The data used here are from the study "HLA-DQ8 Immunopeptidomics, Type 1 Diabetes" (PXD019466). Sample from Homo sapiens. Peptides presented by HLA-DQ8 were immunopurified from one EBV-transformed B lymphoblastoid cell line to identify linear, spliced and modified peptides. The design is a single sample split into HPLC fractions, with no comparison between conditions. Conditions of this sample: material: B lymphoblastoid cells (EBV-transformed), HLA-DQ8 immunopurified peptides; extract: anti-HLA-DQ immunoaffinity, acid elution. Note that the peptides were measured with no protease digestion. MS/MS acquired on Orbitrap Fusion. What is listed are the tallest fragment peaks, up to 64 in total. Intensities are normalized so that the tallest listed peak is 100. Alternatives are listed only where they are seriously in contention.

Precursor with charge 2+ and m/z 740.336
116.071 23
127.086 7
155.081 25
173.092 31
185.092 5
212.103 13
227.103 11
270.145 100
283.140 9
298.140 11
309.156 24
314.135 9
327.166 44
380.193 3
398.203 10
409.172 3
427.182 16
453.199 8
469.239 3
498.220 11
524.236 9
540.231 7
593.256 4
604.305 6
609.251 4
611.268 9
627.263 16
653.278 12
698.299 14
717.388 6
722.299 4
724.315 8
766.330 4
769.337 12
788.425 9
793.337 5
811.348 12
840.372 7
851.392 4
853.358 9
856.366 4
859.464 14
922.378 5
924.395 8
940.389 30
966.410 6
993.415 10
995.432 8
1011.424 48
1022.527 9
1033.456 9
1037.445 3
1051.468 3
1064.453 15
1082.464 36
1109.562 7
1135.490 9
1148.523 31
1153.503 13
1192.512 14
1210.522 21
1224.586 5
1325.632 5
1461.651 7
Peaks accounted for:
116.07 y1 +P
173.09 y2 +G
270.15 y3 +P
327.17 y4 +G
398.20 y5 +A
469.24 y6 +A
185.09 b2 +SP
314.14 b3 +E
540.23 b5 +PE
611.27 b6 +A
811.35 b8 +EA
940.39 b9 +E
1011.42 b10 +A
1082.46 b11 +A
1153.50 b12 +A
1210.52 b13 +G
155.08 y2-H2O
309.16 y4-H2O
851.39 y10-H2O
1051.47 y12-H2O
1148.52 y13-H2O
593.26 b6-H2O
722.30 b7-H2O
793.34 b8-H2O
922.38 b9-H2O
993.42 b10-H2O
1064.45 b11-H2O
1135.49 b12-H2O
1192.51 b13-H2O
212.10 internal GPG
227.10 internal PE
283.14 internal AGPG
298.14 internal PEA
427.18 internal EPEA
453.20 internal PEPE
498.22 internal PEAEA
524.24 internal PEPEA
627.26 internal PEAEAE
653.28 internal PEPEAE
Leading candidate: SPEPEAEAEAAAGPGP, 0.99
Calculated mass: 1478.6525 Da
Explained intensity: 79%
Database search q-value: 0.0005
Protein's organism: Homo sapiens